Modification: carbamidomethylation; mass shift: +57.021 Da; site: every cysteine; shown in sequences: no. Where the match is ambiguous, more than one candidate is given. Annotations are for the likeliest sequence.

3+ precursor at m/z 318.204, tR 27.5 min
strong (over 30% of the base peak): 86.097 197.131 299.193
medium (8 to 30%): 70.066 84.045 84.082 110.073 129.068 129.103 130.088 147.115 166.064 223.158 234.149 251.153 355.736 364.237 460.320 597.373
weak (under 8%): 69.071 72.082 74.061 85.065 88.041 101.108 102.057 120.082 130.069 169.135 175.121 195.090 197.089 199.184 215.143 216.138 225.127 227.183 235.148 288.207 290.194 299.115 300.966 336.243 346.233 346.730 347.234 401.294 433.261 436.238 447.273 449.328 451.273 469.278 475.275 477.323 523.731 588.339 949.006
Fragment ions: 147.115: y1 +K; 74.061: y1++; 234.149: y2 +S; 347.234: y3 +I; 460.320: y4 +L; 597.373: y5 +H; 299.193: y5++; 355.736: y6++ +I; 129.103: y1-H2O; 130.088: y1-NH3; 216.138: y2-H2O; 346.730: y6-H2O++; 225.127: b2-H2O; 475.275: b4-H2O; 102.057: a1; 215.143: a2; 223.158: internal IH-CO; 251.153: internal IH; 364.237: internal IIH; 451.273: internal HLIS; 477.323: internal IIHL; 84.045: E-H2O immonium; 84.082: K-NH3 immonium; 86.097: L/I immonium; 101.108: K immonium; 110.073: H immonium
Best match: EIIHLISK
Chance of being right: 99%
Runners-up: none
Mods: none | Theoretical neutral mass: 951.5753 Da | Intensity explained: 70% | Backbone bonds with an ion: 6 of 7 | Organism: Homo sapiens | Precursor neutral mass: 951.590 Da | Specificity: one end was not made by the enzyme

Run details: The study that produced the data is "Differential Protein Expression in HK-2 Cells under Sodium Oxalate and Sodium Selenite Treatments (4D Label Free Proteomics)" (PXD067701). organism=Homo sapiens. Recorded for this sample: strain: HK-2; material: cells; treatment: sodium oxalate. The sample was digested using trypsin. Note that the data were acquired on Q Exactive with HCD fragmentation.